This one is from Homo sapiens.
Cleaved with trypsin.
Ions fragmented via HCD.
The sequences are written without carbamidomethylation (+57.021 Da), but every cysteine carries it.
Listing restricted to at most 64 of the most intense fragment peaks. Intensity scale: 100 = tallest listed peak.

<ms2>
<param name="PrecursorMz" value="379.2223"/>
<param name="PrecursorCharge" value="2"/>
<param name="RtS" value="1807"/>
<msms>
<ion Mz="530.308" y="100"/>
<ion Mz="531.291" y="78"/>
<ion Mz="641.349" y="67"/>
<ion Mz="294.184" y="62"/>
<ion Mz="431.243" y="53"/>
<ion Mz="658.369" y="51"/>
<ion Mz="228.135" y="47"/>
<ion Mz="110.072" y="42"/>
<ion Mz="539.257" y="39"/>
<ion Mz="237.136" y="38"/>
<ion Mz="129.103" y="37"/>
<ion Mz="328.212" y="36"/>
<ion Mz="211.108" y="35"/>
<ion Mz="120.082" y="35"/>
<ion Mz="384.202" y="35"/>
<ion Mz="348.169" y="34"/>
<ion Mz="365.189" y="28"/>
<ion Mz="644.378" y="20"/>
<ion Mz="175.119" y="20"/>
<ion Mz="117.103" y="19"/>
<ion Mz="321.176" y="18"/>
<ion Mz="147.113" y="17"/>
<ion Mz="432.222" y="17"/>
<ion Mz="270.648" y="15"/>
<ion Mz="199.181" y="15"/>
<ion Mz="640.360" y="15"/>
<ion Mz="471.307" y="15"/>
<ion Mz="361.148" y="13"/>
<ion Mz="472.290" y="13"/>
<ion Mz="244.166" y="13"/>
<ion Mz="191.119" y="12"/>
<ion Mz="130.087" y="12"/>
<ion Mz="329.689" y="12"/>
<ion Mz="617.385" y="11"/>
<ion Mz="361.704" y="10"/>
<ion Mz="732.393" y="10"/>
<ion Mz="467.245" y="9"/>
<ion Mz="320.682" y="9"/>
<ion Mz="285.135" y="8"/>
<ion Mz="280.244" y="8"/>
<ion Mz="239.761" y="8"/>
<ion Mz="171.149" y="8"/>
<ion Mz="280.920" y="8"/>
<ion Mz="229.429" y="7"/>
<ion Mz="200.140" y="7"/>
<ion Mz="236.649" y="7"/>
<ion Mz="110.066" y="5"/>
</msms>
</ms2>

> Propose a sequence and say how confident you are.
VQVHFK (prob. 0.99)

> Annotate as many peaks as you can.
530.308 y4, 641.349 y5-NH3, 294.184 y2, 431.243 y3, 658.369 y5, 228.135 b2, 110.072 immonium H, 237.136 int VH, 129.103 y1-H2O, 211.108 b2-NH3, 120.082 immonium F, 384.202 int VHF, 321.176 y5-NH3++, 147.113 y1, 130.087 y1-NH3, 329.689 y5++, 285.135 int HF, 200.140 a2

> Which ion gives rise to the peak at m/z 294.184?
The signal at m/z 294.184 corresponds to y2, namely the last 2 residues (FK), charge 1+.

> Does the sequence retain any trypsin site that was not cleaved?
It has none.

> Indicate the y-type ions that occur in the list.
y1, y2, y3, y4 and y5.